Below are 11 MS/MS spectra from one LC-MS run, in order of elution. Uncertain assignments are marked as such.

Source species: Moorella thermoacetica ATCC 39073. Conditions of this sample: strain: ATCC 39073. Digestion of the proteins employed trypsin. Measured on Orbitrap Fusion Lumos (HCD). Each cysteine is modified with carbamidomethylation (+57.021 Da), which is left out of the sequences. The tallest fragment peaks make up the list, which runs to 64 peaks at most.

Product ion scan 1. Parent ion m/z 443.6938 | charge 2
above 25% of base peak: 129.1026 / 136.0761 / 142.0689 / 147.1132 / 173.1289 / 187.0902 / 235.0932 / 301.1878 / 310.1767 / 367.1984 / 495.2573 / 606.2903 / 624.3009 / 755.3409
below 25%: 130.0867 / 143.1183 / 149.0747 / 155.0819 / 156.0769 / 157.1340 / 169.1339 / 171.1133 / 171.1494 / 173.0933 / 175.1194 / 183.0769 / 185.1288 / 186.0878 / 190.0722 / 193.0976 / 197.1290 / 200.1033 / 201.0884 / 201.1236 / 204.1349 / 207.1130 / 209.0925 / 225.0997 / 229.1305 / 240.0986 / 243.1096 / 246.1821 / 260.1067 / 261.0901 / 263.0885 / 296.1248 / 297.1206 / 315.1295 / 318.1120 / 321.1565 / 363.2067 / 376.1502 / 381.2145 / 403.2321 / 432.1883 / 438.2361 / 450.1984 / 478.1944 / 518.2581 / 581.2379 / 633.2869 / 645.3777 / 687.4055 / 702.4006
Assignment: MMEGAGYK
Confidence in the match: almost certain, 99%
Matched peaks: 129.1026 is y1-H2O | 130.0867 is y1-NH3 | 136.0761 is imm Y | 147.1132 is y1 | 186.0878 is GAG internal | 235.0932 is a2 | 261.0901 is ME internal | 263.0885 is b2 | 310.1767 is y2 | 315.1295 is EGAG internal | 318.1120 is MEG internal | 367.1984 is y3 | 438.2361 is y4 | 495.2573 is y5 | 606.2903 is y6-H2O | 624.3009 is y6 | 755.3409 is y7

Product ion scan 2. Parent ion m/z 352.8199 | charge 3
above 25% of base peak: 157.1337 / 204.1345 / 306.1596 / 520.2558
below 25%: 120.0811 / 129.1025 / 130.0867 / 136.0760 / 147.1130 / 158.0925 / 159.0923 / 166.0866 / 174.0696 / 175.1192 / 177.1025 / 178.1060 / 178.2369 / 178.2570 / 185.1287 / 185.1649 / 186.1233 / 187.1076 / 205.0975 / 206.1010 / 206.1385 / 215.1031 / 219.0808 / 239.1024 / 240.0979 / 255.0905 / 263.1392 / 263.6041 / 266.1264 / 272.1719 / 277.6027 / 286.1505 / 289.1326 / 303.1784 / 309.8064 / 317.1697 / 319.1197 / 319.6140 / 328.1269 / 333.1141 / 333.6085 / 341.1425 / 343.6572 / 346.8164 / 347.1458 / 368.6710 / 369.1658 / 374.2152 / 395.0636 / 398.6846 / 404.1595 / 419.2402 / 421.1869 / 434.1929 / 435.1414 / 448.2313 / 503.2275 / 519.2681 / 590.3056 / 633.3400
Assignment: no peptide assigned

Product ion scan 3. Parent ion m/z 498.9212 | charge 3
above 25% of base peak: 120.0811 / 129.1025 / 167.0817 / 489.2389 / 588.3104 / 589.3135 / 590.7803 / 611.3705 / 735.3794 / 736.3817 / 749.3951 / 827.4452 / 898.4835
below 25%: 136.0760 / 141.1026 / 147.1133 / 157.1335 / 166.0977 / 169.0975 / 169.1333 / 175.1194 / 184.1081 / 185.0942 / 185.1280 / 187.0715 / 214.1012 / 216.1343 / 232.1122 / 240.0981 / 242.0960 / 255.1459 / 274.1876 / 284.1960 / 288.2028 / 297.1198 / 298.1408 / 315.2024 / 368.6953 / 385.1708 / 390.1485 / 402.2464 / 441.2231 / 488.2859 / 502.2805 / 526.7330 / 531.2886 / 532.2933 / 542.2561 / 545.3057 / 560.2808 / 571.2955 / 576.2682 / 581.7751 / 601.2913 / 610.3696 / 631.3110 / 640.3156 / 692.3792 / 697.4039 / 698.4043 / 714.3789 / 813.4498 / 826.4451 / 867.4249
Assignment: SKVPSDIEIAQAAK with a calcium ion in place of two protons (+37.947 Da); the site is not settled
Confidence in the match: about even, 40%
Matched peaks: 129.1025 is y1-H2O | 147.1133 is y1 | 216.1343 is b2 | 315.2024 is b3 | 441.2231 is y8++ | 488.2859 is y5 | 542.2561 is y10++ | 581.7751 is y11-H2O++ | 590.7803 is y11++ | 631.3110 is y12-H2O++ | 640.3156 is y12++

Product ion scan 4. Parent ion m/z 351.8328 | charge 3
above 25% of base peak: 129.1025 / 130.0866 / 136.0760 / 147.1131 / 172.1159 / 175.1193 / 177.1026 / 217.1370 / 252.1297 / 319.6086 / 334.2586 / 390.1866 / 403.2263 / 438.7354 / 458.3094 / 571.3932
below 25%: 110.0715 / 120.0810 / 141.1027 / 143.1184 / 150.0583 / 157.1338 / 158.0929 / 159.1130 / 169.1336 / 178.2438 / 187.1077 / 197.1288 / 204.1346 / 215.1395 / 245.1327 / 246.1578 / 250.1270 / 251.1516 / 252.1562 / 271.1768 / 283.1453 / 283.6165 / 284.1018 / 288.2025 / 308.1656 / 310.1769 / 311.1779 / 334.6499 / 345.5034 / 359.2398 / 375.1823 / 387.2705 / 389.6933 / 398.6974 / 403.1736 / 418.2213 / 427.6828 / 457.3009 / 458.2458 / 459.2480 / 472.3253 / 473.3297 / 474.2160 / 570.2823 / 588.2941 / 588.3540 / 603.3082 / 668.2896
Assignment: AADVGADLVGK plus a calcium ion in place of two protons (+37.947 Da), site not determined
Confidence in the match: less likely, 30%
Matched peaks: 129.1025 is y1-H2O | 130.0866 is y1-NH3 | 147.1131 is y1 | 187.1077 is y2-NH3 | 204.1346 is y2 | 389.6933 is y8-H2O++ | 390.1866 is y8-NH3++ | 398.6974 is y8++

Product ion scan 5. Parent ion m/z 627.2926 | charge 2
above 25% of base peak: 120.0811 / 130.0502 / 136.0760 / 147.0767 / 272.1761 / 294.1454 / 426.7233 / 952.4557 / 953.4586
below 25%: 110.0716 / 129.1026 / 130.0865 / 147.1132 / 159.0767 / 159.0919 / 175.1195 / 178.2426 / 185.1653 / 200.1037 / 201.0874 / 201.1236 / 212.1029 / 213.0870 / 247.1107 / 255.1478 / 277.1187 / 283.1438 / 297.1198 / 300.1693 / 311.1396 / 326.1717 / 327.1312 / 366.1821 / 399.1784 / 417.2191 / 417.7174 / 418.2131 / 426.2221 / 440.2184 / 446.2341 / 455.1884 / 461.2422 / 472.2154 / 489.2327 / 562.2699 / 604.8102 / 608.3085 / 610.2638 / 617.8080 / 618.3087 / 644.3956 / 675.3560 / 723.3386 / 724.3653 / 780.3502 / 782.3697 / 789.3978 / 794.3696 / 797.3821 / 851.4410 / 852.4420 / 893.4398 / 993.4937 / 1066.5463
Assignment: GTAQNPDIYFQ
Confidence in the match: almost certain, 99%
Matched peaks: 120.0811 is imm F | 130.0502 is y1-NH3 | 136.0760 is imm Y | 147.0767 is y1 | 159.0767 is b2 | 212.1029 is b3-H2O | 277.1187 is y2-NH3 | 294.1454 is y2 | 326.1717 is PDI internal | 327.1312 is NPD internal | 440.2184 is NPDI internal | 455.1884 is b5-NH3 | 472.2154 is b5 | 489.2327 is PDIY internal | 780.3502 is b8-NH3 | 782.3697 is y6 | 797.3821 is b8

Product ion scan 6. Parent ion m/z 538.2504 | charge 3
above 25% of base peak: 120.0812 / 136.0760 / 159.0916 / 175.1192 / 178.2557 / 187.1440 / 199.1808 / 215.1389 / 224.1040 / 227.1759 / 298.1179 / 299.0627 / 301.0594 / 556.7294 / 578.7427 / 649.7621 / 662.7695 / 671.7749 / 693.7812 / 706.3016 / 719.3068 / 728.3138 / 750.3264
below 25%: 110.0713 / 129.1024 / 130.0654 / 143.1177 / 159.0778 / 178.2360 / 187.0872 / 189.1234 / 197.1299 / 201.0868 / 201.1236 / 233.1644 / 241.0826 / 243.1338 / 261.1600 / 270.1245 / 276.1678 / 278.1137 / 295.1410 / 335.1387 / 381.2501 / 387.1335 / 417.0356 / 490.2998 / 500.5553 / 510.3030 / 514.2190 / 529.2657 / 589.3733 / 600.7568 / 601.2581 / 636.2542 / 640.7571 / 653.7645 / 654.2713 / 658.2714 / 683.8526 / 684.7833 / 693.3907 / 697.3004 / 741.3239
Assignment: no reliable match

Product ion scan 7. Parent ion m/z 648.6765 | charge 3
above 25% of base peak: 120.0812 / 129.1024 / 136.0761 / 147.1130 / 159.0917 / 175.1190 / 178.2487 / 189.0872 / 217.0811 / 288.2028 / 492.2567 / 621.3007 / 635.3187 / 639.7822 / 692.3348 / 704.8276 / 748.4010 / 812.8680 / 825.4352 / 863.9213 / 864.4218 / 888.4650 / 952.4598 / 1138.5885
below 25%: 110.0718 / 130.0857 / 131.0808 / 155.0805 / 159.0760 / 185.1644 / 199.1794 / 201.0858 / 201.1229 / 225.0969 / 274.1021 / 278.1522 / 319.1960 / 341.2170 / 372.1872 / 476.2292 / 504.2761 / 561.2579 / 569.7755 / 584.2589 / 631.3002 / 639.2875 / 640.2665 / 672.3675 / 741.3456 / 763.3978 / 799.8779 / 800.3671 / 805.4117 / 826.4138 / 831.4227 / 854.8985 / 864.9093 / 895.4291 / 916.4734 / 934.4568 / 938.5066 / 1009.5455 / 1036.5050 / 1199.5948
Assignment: KLDPELELAELAEPYGR picked at isotope +1
Confidence in the match: almost certain, 99%
Matched peaks: 136.0761 is imm Y | 175.1190 is y1 | 492.2567 is y4 | 621.3007 is y5 | 692.3348 is y6 | 805.4117 is y7 | 825.4352 is b7 | 934.4568 is y8 | 938.5066 is b8 | 1009.5455 is b9 | 1138.5885 is b10

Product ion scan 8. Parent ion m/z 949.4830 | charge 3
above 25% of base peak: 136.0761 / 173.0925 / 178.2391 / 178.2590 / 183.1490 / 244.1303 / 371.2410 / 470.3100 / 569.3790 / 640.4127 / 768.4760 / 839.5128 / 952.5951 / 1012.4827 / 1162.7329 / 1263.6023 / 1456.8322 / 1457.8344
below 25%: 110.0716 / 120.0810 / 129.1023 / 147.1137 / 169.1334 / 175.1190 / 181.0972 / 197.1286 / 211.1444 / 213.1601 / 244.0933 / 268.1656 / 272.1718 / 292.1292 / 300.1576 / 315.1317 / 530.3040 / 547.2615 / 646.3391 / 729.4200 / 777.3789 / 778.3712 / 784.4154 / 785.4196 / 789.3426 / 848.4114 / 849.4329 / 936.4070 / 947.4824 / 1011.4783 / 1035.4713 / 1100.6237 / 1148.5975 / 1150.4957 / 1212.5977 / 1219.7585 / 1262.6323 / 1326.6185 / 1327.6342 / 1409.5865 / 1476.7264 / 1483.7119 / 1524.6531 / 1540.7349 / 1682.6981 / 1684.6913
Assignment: FSGCTVHFVDAGMDTGPIIAQAVVPVR picked at isotope +2
Confidence in the match: almost certain, 99%
Matched peaks: 110.0716 is imm H | 120.0810 is imm F | 169.1334 is VP-CO internal | 175.1190 is y1 | 183.1490 is PI-CO internal | 197.1286 is VP internal | 211.1444 is PI internal | 244.0933 is DAG internal | 268.1656 is GPI internal | 292.1292 is b3 | 371.2410 is y3 | 470.3100 is y4 | 569.3790 is y5 | 640.4127 is y6 | 768.4760 is y7 | 789.3426 is b7 | 839.5128 is y8 | 936.4070 is b8 | 952.5951 is y9 | 1035.4713 is b9 | 1150.4957 is b10 | 1162.7329 is y11 | 1219.7585 is y12 | 1409.5865 is b13 | 1682.6981 is b16

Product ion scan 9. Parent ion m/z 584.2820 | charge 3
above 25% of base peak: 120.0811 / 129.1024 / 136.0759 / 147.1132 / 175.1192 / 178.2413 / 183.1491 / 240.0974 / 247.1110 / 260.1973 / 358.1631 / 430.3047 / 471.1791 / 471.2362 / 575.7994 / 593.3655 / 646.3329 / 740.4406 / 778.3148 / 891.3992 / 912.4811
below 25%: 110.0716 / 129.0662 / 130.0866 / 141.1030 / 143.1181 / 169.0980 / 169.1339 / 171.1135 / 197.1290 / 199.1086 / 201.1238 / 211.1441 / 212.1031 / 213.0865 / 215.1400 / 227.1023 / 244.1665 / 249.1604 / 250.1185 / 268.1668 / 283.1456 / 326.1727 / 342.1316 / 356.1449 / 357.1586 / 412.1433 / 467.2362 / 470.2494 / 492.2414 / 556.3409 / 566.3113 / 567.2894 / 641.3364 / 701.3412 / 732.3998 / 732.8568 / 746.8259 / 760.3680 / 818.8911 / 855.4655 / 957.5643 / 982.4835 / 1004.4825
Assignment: N(deam)YFYFLAANPNYPR
Confidence in the match: less likely, 20%
Next best: KSRLDWTIMEVDEE, less likely, 10%; NYFYFLAANPNYPR picked at isotope +1, less likely, 5%
Matched peaks under the best match: 120.0811 is imm F | 136.0759 is imm Y | 175.1192 is y1 | 646.3329 is y5 | 760.3680 is y6

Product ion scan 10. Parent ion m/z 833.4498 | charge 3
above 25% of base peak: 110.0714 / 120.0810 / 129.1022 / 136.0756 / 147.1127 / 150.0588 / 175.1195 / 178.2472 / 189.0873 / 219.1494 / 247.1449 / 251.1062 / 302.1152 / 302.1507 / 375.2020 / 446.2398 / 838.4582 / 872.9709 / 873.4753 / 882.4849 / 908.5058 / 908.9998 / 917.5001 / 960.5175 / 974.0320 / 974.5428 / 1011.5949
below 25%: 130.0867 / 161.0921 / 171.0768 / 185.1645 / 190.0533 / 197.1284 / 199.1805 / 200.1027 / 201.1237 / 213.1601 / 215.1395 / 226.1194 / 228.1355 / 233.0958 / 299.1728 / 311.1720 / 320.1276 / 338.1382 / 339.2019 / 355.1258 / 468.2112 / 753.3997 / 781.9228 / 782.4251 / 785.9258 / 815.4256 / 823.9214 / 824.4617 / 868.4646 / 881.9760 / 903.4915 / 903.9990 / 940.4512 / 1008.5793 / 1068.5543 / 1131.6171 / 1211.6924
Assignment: FVQAVEEHKPQLVGISALLTSTM
Confidence in the match: almost certain, 99%
Matched peaks: 110.0714 is imm H | 120.0810 is imm F | 150.0588 is y1 | 161.0921 is TS-CO internal | 171.0768 is TS-H2O internal | 185.1645 is LV-CO internal | 189.0873 is TS internal | 197.1284 is LT-H2O internal | 200.1027 is QA internal | 201.1237 is IS internal | 213.1601 is LV internal | 215.1395 is LT internal | 219.1494 is a2 | 226.1194 is PQ internal | 228.1355 is VQ internal | 233.0958 is y2-H2O | 247.1449 is b2 | 251.1062 is y2 | 299.1728 is VQA internal | 320.1276 is y3-H2O | 338.1382 is y3 | 339.2019 is PQL internal | 375.2020 is b3 | 446.2398 is b4 | 753.3997 is b13++ | 781.9228 is b14++ | 782.4251 is b14++ iso1 | 838.4582 is b15++ | 872.9709 is b16-H2O++ | 873.4753 is b16-NH3++ | 881.9760 is b16++ | 882.4849 is b16++ iso1 | 903.9990 is y17-H2O++ | 908.5058 is b17-H2O++ | 908.9998 is b17-NH3++ | 917.5001 is b17++ | 940.4512 is b8 | 974.0320 is b18++ | 1068.5543 is b9

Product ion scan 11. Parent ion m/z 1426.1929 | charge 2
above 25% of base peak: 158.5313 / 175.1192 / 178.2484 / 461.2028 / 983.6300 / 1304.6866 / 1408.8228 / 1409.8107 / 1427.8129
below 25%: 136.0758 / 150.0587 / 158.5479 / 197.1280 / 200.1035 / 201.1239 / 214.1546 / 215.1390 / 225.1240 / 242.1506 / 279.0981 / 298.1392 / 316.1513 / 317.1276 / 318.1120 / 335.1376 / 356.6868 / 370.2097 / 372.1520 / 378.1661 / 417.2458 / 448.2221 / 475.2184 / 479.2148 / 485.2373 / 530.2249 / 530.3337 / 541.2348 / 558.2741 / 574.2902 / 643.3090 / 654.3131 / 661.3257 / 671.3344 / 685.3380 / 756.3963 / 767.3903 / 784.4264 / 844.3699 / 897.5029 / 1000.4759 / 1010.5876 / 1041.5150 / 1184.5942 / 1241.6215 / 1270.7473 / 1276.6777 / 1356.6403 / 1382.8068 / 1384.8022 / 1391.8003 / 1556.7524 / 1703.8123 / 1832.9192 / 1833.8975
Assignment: YDVTLSLGDAIRPGSTADSLDGAQLQGM
Confidence in the match: highly likely, 90%
Matched peaks: 136.0758 is imm Y | 150.0587 is y1 | 279.0981 is b2 | 298.1392 is DVT-H2O internal | 316.1513 is DVT internal | 317.1276 is y3-H2O | 318.1120 is y3-NH3 | 335.1376 is y3 | 370.2097 is QLQ internal | 372.1520 is DGAQ internal | 378.1661 is b3 | 448.2221 is y4 | 461.2028 is b4-H2O | 479.2148 is b4 | 574.2902 is b5-H2O | 661.3257 is b6-H2O | 1304.6866 is b12 | 1703.8123 is y17 | 1832.9192 is b18